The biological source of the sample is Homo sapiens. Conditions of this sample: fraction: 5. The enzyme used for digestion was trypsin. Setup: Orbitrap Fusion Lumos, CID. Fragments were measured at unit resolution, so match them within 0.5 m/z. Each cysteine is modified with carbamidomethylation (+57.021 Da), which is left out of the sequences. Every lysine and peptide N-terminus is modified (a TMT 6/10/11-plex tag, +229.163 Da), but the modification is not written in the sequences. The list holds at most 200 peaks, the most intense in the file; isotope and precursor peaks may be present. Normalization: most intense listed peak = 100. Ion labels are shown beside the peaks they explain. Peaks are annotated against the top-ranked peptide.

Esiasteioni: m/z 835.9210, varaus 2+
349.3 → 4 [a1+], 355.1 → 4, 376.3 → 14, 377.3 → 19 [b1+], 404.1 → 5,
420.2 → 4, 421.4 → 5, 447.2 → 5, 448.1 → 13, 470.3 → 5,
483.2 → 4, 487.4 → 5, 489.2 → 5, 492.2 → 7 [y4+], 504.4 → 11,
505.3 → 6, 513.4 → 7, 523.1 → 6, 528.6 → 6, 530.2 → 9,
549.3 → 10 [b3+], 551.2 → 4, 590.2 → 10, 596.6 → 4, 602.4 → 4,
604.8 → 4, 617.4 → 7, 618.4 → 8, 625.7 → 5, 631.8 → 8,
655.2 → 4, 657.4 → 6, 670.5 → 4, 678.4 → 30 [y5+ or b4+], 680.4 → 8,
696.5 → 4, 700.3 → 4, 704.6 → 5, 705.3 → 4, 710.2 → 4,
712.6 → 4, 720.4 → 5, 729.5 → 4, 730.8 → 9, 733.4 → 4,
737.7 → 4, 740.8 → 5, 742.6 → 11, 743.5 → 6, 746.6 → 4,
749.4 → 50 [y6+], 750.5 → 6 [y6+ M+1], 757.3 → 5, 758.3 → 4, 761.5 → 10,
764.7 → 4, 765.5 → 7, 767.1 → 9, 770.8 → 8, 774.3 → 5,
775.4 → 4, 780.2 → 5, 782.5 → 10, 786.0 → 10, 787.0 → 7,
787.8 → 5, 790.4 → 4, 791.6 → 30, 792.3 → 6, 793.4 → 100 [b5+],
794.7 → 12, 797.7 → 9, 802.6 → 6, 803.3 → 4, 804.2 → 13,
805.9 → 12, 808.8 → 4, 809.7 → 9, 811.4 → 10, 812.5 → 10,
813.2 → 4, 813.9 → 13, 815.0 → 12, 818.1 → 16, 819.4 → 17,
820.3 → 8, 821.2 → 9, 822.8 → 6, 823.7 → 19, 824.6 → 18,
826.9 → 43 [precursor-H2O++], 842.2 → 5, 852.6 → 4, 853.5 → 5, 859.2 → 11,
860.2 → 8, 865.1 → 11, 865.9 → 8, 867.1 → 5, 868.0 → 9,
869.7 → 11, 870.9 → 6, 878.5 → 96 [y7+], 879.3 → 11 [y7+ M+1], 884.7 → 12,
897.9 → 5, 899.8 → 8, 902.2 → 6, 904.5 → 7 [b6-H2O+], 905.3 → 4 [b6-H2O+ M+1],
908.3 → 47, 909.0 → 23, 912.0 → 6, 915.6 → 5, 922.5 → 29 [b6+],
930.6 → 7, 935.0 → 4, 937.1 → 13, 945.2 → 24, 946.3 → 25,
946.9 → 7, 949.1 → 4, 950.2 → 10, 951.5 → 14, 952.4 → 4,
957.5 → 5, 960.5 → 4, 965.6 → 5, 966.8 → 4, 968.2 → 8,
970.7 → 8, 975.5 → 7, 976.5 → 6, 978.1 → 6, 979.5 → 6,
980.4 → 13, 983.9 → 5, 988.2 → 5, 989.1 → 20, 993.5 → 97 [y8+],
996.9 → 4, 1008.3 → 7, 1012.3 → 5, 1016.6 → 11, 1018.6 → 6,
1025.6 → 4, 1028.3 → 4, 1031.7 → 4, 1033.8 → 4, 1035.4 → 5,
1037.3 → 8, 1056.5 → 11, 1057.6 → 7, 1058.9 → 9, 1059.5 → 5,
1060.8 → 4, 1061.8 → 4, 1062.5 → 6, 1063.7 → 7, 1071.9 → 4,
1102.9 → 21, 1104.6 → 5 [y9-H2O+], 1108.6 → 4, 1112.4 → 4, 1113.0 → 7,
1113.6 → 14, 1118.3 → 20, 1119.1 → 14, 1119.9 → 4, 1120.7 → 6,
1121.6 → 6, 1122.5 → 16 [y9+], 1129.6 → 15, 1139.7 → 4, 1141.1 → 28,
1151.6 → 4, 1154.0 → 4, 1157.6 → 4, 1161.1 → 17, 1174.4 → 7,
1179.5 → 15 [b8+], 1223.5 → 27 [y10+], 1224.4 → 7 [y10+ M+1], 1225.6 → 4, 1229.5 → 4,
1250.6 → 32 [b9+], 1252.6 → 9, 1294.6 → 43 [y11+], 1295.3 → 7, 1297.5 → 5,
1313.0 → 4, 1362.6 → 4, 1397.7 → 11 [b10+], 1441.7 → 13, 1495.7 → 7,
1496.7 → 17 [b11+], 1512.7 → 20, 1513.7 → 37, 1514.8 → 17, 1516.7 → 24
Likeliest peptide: FATEDEAWAFVR 0.99
Modified residues: only the fixed ones | Monoisotopic mass: 1669.8303 Da | Explained intensity: 32% | Protein: Ribonuclease H1 (RNASEH1, O60930) | Species: Homo sapiens | Neutral mass: 1669.827 Da | Order not fixed by the main ion series: A7-W8